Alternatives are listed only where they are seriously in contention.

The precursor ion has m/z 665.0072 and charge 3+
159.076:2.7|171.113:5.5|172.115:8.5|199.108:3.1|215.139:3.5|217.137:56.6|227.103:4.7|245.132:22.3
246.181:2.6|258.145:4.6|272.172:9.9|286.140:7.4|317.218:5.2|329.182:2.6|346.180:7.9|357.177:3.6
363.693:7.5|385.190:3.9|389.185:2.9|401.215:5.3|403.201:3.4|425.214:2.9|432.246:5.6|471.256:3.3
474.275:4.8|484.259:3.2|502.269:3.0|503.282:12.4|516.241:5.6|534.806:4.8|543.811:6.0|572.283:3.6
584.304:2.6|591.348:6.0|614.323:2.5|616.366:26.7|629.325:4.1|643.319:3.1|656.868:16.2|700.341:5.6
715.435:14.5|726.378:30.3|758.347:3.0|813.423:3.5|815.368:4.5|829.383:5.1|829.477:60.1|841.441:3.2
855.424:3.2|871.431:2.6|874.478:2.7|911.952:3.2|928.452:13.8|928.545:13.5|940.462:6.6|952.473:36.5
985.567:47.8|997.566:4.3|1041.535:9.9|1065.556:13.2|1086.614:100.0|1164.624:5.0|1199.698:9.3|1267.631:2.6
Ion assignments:
y2 272.172
y3 401.215
y4 516.241
y5 629.325
y6 726.378
y6(2+) 363.693
y7 855.424
y8 952.473
y9 1065.556
y10 1164.624
y16(2+) 911.952
y17(2+) 940.462
b2 171.113
b3 286.140
b4 357.177
b8 829.383
b9 928.452
b10 1041.535
b12 1267.631
a3 258.145
a4 329.182
internal STHV 425.214
ID: LGDAFSTHVLPEPLDEPR
Posterior probability: 99%
Not ruled out: none
Modified residues: none | Elemental formula: C89H137N23O29 | Precursor mass error: +2.3 ppm | Explained intensity: 27% | Cleavages seen: 13 of 17 | Observed mass: 1992.000 Da | Order not fixed by the main ion series: F5-H8, P17-R18
Likely co-fragmented peptide: MLTGVNVLADAVK, 2+, precursor 665.87. Ions: b2 245.132, y2 246.181, y3 317.218, b3 346.180, b4 403.201, y4 432.246, b5 502.269, y5 503.282, y6 616.366, y7 715.435, y8 829.477, y9 928.545, y10 985.567, y11 1086.614, y12 1199.698

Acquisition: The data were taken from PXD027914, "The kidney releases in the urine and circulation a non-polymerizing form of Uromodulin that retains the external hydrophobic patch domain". Recorded for this sample: organism: Homo sapiens; method: Orbitrap Fusion Lumos, trypsin digest, EThcD. Proteolytic enzyme: trypsin. For these spectra the fragmentation method was HCD.